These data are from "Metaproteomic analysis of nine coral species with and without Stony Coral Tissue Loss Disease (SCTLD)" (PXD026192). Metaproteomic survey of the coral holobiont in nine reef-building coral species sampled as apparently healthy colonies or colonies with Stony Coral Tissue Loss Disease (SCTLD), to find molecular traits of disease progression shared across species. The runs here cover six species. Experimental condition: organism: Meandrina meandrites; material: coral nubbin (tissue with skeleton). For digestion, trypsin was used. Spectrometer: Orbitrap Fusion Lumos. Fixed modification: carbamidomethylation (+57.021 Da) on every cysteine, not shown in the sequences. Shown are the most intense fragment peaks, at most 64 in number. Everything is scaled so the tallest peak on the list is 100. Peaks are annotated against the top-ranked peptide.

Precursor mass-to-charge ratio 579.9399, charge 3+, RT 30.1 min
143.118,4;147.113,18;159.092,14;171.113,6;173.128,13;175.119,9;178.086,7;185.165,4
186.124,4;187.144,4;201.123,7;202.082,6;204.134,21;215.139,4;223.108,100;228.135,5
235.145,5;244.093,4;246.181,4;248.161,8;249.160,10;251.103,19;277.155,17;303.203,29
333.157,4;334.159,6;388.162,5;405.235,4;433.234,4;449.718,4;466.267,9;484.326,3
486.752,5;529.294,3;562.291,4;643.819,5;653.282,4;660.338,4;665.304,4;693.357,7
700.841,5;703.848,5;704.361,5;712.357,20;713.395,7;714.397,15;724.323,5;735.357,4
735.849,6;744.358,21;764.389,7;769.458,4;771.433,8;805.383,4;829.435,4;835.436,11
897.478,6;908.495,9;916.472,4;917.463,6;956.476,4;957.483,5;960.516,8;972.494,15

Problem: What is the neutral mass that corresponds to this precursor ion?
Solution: First m/z − 1.00728, then × 3: 1736.798 Da.

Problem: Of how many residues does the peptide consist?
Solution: Length: 14 residues.

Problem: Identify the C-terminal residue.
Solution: Lysine (K).

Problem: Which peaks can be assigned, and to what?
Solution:
ion	m/z
y1+ +K	147.113
y2+ +T	248.161
y7+	835.436
y8+ +H	972.494
y8++	486.752
y10++ +WQ	643.819
y11++ +N	700.841
y12++ +S	744.358
b2+ +SY	251.103
y7-CH4SO+	771.433
y8-CH4SO+	908.495
y12-CH4SO++	712.357
y12-H2O++	735.357
y12-NH3++	735.849
a2+	223.108
int. LT-CO	187.144
int. SN	202.082
int. LT	215.139
int. SNW	388.162
imm. W	159.092

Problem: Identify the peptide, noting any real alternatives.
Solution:
- SYSNWQHAQQM[Oxidation]LTK, near certain